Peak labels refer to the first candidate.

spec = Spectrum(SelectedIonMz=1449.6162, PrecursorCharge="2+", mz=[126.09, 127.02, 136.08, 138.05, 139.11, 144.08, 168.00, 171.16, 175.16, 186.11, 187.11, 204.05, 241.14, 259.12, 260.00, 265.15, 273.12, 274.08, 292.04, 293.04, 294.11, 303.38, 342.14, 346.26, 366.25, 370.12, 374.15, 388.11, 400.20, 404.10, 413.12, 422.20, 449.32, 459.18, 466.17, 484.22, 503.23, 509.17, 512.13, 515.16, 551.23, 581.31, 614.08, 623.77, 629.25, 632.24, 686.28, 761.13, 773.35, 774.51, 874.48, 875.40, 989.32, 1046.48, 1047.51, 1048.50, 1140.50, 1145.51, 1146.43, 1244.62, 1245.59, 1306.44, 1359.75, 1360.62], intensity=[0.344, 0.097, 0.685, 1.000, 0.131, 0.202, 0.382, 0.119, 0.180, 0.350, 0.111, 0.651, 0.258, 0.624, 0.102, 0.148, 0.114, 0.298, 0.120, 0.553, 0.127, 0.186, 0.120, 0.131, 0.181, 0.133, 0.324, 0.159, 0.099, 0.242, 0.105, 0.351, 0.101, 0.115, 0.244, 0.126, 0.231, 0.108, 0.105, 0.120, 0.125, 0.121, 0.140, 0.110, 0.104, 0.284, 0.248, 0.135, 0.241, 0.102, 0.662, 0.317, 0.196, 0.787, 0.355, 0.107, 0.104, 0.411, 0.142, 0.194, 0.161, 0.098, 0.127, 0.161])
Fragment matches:
y1: 175.16
y3: 466.17
y4: 629.25
y5: 686.28
y6: 773.35
y7: 874.48
y8: 989.32
y9: 1046.48
y10: 1145.51
y11: 1244.62
y12: 1359.75
b3: 374.15
b4: 503.23
b5: 632.24
a3: 346.26
imm. Y: 136.08
y6+i: 774.51
y7+i: 875.40
y9+i: 1047.51
y10+i: 1146.43
y11+i: 1245.59
ID: [Ammonia-loss]-QVYEEEYGSNLEDDVVGDTSGYYQR (very high)
Precursor mass error: +0.9 ppm
Intensity explained: 40%
Protein match: Annexin A5 (Anxa5, P48036)
Taxon: Mus musculus
Stretches of unproven order: Q1-Y3, E6-D13, Y23-Q24

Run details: In terms of species, the sample is from Mus musculus. The instrument was Orbitrap Fusion Lumos. Low-resolution MS/MS; allow 0.5 m/z on fragment masses.